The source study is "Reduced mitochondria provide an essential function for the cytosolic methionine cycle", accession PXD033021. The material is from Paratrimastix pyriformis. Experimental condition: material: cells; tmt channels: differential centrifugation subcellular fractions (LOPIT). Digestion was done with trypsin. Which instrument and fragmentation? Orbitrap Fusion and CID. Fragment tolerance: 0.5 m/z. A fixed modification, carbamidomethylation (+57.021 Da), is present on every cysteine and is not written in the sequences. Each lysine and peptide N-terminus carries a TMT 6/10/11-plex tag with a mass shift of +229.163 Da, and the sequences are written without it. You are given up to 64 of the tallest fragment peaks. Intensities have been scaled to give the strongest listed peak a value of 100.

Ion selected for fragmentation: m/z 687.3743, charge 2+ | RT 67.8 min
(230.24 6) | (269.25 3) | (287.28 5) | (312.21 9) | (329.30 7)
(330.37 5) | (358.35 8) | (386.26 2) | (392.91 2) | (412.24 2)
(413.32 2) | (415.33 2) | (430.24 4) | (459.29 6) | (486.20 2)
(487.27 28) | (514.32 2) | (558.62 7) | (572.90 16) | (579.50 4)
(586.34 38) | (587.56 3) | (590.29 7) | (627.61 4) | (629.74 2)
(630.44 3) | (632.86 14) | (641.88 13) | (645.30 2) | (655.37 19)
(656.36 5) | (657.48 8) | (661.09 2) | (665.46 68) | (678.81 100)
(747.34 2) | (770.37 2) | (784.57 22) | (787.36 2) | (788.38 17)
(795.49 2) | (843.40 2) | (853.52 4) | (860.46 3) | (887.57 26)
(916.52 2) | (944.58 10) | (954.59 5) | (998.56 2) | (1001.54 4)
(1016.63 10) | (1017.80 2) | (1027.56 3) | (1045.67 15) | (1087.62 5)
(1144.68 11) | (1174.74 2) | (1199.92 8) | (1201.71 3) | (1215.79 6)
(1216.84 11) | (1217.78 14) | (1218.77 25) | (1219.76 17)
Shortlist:
1. GAEVVVCTPGR: 99%
Modifications: only the fixed ones | Formula: C55[13C]4H101N16[15N]O18S | Calculated monoisotopic mass: 1372.7336 Da | Precursor error: +0.3 ppm | Matched intensity: 52% | Bonds covered: 7 of 10 | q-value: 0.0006 | Protein: RNA helicase (PAPYR_739, A0ABQ8UYT1) | Protein positions: 427-437 | Organism: Paratrimastix pyriformis | Precursor neutral mass: 1372.734 Da
Peak assignments:
  287.28 b1
  312.21 y3-NH3
  329.30 y3
  358.35 b2
  413.32 y4-NH3
  430.24 y4
  459.29 a3
  487.27 b3
  586.34 b4
  590.29 y5
  657.48 a5
  678.81 precursor-H2O²⁺
  784.57 b6
  788.38 y7
  887.57 y8
  944.58 b7
  998.56 y9-H2O
  1016.63 y9
  1017.80 y9+i
  1027.56 b8-H2O
  1045.67 b8
  1087.62 y10